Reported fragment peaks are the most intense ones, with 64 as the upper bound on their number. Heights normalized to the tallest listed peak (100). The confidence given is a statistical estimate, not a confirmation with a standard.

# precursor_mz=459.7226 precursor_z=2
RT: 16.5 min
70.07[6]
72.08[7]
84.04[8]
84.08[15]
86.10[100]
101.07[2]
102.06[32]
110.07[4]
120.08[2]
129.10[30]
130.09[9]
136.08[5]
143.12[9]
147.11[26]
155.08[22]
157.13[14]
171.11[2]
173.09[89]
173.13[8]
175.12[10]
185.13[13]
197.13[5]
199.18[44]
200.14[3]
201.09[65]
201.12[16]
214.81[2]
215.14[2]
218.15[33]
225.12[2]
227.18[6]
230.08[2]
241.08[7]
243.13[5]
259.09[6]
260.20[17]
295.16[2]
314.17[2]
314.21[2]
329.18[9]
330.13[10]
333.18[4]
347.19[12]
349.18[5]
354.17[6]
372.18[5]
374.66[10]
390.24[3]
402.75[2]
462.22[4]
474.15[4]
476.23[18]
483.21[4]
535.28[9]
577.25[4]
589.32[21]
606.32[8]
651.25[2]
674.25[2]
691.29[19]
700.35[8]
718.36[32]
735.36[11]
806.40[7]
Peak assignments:
- y1, 147.11
- y2, 218.15
- y3, 347.19
- y4, 476.23
- y5, 589.32
- y5++, 295.16
- y6, 718.36
- b2, 201.09
- b3, 330.13
- y1-H2O, 129.10
- y1-NH3, 130.09
- y2-H2O, 200.14
- y2-NH3, 201.12
- y3-H2O, 329.18
- y6-H2O, 700.35
- a2, 173.09
- int EL-CO, 215.14
- int EL-H2O, 225.12
- int EE-H2O, 241.08
- int EL, 243.13
- int EE, 259.09
- int EEL-H2O, 354.17
- int EEL, 372.18
- imm(E-H2O), 84.04
- imm(K-NH3), 84.08
- imm(L/I), 86.10
- imm(E), 102.06
Hits:
#1 AEELEEAK [0.99]
Molecular formula: C38H63N9O17; Monoisotopic mass: 917.4342 Da; Error: -3.9 ppm; Bond coverage: 6 of 7; Order not fixed by the main ion series: A1-E2

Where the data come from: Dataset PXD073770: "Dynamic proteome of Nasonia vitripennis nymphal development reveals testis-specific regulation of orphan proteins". The sample is from Nasonia vitripennis. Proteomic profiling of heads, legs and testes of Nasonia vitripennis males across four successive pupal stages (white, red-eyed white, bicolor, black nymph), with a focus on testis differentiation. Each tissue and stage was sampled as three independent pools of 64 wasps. The protease here was trypsin. The peptides were measured on Q Exactive HF.